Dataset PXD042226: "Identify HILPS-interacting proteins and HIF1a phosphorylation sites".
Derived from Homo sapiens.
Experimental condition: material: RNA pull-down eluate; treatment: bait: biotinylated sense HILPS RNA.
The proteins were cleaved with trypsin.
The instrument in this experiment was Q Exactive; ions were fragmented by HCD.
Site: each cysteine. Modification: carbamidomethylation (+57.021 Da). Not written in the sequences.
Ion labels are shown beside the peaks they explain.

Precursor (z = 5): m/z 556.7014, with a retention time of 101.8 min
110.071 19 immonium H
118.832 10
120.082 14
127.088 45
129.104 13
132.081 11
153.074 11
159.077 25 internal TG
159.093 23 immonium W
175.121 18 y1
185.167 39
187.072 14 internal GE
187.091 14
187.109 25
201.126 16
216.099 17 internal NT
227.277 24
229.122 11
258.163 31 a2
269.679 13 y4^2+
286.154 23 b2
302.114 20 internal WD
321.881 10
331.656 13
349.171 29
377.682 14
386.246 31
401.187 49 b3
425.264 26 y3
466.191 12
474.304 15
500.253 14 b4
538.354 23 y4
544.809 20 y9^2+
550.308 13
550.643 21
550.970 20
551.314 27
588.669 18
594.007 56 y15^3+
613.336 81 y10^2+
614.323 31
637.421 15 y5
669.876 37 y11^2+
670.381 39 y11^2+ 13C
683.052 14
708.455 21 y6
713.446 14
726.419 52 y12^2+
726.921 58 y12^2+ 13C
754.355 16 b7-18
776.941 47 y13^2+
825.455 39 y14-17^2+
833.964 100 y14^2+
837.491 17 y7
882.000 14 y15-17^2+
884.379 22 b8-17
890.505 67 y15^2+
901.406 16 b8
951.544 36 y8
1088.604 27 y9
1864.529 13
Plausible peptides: {"VWDVNTGEVLNTLIHHNEAVLHLR": "99%"}
Modified residues: none | Elemental formula: C124H195N37O36 | Calculated mass: 2778.4565 Da | Bonds covered: 18 of 23 | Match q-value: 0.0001 | Protein match: F-box/WD repeat-containing protein 11 (FBXW11, Q9UKB1) | Organism: Homo sapiens | Precursor neutral mass: 2778.471 Da